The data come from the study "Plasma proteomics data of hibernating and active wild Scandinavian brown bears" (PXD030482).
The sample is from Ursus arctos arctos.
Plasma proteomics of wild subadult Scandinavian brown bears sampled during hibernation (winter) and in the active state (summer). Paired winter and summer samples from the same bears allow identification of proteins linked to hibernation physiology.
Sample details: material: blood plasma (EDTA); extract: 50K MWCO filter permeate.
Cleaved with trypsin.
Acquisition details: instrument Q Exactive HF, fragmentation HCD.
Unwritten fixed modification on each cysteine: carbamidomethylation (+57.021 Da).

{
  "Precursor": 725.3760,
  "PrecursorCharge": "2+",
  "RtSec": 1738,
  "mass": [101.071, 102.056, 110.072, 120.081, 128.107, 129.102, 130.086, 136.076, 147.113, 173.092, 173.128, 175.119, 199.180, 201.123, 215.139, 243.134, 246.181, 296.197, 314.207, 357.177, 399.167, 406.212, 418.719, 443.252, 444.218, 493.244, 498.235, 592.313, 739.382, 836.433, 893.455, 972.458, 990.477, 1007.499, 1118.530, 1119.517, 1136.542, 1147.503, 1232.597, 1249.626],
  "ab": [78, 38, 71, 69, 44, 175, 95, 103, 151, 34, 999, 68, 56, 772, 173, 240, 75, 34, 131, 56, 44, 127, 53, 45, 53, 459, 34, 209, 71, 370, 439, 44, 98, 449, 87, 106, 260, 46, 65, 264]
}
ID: TVLENGPFVSCVK
Confidence: 99%
Elemental formula: C64H104N16O20S | Monoisotopic mass: 1448.7334 Da | Backbone bonds with an ion: 11 of 12 | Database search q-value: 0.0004 | Order taken from the database: T1-V2
Explained peaks:
imm(E): 102.056
imm(F): 120.081
y1-H2O: 129.102
y1-NH3: 130.086
y1: 147.113
a2: 173.128
b2: 201.123
int. LE-CO: 215.139
int. LE: 243.134
y2: 246.181
b3-H2O: 296.197
b3: 314.207
int. LEN: 357.177
y3: 406.212
y7 2+: 418.719
b4: 443.252
y4: 493.244
y5: 592.313
y6: 739.382
y7: 836.433
y8: 893.455
y9-NH3: 990.477
y9: 1007.499
y10-H2O: 1118.530
y10-NH3: 1119.517
y10: 1136.542
y11-NH3: 1232.597
y11: 1249.626